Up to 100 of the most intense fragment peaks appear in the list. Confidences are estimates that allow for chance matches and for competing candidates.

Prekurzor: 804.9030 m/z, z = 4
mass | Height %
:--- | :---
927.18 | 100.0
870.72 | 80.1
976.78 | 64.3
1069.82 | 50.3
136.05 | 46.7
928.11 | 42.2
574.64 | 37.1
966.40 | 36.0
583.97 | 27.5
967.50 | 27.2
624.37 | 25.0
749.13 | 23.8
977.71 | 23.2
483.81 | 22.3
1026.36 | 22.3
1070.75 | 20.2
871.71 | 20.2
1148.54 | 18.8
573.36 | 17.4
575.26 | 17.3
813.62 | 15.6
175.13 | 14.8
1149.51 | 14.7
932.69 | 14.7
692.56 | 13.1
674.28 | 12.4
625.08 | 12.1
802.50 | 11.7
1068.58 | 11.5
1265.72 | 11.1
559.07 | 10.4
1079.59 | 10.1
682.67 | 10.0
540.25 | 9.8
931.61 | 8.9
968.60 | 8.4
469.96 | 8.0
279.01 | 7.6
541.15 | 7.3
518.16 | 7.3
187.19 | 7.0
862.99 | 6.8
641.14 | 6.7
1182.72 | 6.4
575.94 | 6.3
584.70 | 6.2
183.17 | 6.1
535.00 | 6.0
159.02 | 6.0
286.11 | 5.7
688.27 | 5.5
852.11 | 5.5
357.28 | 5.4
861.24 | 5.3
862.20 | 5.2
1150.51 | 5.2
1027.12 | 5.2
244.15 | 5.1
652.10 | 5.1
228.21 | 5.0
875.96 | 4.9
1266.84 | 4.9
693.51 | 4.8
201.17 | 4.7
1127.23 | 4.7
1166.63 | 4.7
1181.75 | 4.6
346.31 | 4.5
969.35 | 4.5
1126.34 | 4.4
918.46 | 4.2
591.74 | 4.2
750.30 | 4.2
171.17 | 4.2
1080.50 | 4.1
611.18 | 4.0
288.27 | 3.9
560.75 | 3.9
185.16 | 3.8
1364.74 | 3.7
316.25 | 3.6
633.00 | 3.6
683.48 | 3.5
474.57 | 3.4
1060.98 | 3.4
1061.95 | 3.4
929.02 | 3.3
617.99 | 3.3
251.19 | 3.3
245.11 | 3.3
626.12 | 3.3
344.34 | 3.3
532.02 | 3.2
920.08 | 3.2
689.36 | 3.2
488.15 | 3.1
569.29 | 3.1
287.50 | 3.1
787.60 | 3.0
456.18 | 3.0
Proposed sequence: VHHGEELHMPITVIWGVSPEDNGNPLNPK
ID confidence: fairly confident, 90%
Molecular formula: C143H218N40O43S; Monoisotopic mass: 3215.5822 Da; Intensity explained: 4%; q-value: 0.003; Protein match: Protein dispatched homolog 1 (DISP1, Q96F81); Residues: 777-805; Organism: Homo sapiens; Measured neutral mass: 3215.583 Da; Residues the ladder does not order: V1-L7, H8-T12, V13-D21, N22-N27, P28-K29
Peak assignments: 802.50 b7 | 1079.59 y10-H2O | 1182.72 b21^2+ | 159.02 Imm-W | 244.15 y2 | 918.46 y17^2+

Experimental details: The sample was obtained from Homo sapiens. Sample conditions: material: cerebrospinal fluid; time: first demyelinating attack. Proteolysis: trypsin. The spectra were recorded on Orbitrap Fusion. Low-resolution MS/MS; allow 0.5 m/z on fragment masses.